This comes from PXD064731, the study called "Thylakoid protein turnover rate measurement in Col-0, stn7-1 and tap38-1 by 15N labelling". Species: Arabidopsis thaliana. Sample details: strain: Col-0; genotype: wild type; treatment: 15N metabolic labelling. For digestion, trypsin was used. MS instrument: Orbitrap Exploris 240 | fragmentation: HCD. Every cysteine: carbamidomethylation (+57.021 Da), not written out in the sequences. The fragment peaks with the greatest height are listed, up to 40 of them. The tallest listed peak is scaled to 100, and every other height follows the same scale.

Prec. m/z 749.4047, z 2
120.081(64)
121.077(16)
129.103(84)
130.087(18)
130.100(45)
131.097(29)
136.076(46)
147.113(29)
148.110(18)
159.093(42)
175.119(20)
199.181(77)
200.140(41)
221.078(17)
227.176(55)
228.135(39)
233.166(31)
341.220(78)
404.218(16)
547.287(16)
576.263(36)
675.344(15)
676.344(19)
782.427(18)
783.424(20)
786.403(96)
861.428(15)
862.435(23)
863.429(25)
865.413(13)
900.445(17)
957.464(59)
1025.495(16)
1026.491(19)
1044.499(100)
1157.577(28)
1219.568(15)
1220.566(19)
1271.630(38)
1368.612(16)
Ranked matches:
- ILNLSGNPIGDEGAK, probability 99%
Mods: none
Chemical formula: C64H108N18O23
Calculated monoisotopic mass: 1496.7835 Da
Backbone bonds with an ion: 9 of 14
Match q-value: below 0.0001
Observed mass: 1496.795 Da
Peak identities:
120.081(64) = unassigned
121.077(16) = unassigned
129.103(84) = y(1)-H2O
130.087(18) = y(1)-NH3
130.100(45) = unassigned
131.097(29) = unassigned
136.076(46) = unassigned
147.113(29) = y(1)
148.110(18) = unassigned
159.093(42) = unassigned
175.119(20) = unassigned
199.181(77) = a(2)
200.140(41) = y(2)-H2O
221.078(17) = unassigned
227.176(55) = b(2)
228.135(39) = internal LN
233.166(31) = unassigned
341.220(78) = b(3)
404.218(16) = y(4)
547.287(16) = unassigned
576.263(36) = y(6)
675.344(15) = unassigned
676.344(19) = unassigned
782.427(18) = unassigned
783.424(20) = unassigned
786.403(96) = y(8)
861.428(15) = unassigned
862.435(23) = unassigned
863.429(25) = unassigned
865.413(13) = unassigned
900.445(17) = y(9)
957.464(59) = y(10)
1025.495(16) = unassigned
1026.491(19) = y(11)-H2O
1044.499(100) = y(11)
1157.577(28) = y(12)
1219.568(15) = unassigned
1220.566(19) = unassigned
1271.630(38) = y(13)
1368.612(16) = unassigned